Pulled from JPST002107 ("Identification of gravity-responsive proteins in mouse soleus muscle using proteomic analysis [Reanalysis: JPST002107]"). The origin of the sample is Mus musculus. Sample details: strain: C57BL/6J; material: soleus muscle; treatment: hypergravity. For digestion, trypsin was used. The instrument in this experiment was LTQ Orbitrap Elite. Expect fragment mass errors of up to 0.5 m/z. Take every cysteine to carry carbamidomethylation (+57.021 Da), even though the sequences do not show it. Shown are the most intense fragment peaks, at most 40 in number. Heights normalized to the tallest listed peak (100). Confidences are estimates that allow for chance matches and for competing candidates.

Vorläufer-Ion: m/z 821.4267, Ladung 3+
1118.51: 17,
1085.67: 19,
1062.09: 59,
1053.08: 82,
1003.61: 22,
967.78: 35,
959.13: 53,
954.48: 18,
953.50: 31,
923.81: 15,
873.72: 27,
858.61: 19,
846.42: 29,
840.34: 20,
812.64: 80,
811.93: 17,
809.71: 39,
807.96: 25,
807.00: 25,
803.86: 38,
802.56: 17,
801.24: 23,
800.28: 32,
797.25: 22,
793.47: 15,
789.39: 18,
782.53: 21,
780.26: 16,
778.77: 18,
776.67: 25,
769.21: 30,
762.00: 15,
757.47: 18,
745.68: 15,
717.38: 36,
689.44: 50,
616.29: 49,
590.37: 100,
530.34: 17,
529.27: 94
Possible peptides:
- INLPIQTFSALNFR[+0.9840]ETSPEQR (40%)
Measured neutral mass: 2461.258 Da
Fragment matches:
- 529.27: y4
- 689.44: y11 2+
- 616.29: y5
- 717.38: y6
- 967.78: b17 2+
- 846.42: y7
- 873.72: b15 2+
- 1003.61: y8
- 1085.67: b10
- 530.34: y4 13C